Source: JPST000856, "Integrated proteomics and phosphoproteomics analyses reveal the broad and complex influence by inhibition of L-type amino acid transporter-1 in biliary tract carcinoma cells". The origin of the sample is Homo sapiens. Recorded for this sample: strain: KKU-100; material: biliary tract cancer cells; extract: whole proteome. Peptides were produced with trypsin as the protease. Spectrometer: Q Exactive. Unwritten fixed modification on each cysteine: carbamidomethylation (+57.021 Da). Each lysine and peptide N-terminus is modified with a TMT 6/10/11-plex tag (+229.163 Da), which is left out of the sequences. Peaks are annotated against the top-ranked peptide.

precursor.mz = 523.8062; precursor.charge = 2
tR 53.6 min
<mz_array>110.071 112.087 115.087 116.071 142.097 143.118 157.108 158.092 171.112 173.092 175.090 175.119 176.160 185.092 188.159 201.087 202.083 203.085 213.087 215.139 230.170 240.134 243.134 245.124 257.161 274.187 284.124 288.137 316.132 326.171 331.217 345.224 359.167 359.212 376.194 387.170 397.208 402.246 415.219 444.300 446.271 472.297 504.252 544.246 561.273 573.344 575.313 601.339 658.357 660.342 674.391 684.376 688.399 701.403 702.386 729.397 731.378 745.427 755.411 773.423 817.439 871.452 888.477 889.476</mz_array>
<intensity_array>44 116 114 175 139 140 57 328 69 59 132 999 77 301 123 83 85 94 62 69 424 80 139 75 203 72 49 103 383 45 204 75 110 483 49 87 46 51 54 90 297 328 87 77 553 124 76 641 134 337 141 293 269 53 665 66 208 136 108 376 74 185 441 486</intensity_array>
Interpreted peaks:
| m/z | ion |
|---|---|
| 175.119 | y1 |
| 274.187 | y2 |
| 446.271 | y4 |
| 575.313 | y5 |
| 688.399 | y6 |
| 359.212 | b1 |
| 472.297 | b2 |
| 601.339 | b3 |
| 773.423 | b5 |
| 157.108 | y1-H2O |
| 158.092 | y1-NH3 |
| 257.161 | y2-NH3 |
| 755.411 | b5-H2O |
| 331.217 | a1 |
| 444.300 | a2 |
| 573.344 | a3 |
| 745.427 | a5 |
| 415.219 | int(LEAT) |
| 112.087 | imm(R-NH3) |
| 230.170 | tag ion |
Putative IDs:
#1 ELEATVR 55%
#2 ELETAVR 30%
Neutral mass: 1045.598 Da